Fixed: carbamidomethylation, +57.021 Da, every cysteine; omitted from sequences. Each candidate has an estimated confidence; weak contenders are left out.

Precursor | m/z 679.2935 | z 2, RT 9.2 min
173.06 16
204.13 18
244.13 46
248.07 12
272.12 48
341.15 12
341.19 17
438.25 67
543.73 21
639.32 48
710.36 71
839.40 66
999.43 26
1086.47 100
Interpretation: DGVSCEASNPHGK, near certain
Molecular formula: C53H84N18O22S
Precursor error: -0.3 ppm
Matched intensity: 100%
Source protein: Basal cell adhesion molecule (BCAM, A0A8C0RAP6)
Location: 518-530
Order not shown by the fragments: D1-G2, S8-N9, G12-K13
Peak labels: y2 = 204.13, y3 = 341.19, y4 = 438.25, y6 = 639.32, y7 = 710.36, y8 = 839.40, y9 = 999.43, y10 = 1086.47, y10++ = 543.73, b2 = 173.06, b3 = 272.12, b4-H2O = 341.15, a3 = 244.13, int. SC = 248.07

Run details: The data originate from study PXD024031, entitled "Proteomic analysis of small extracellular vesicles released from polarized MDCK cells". The sample derives from Canis lupus familiaris. Conditions of this sample: strain: MDCK; material: small extracellular vesicles (100,000 g pellet) from conditioned medium; medium: culture medium without fetal bovine serum. Protease: trypsin. For these measurements the instrument was Q Exactive.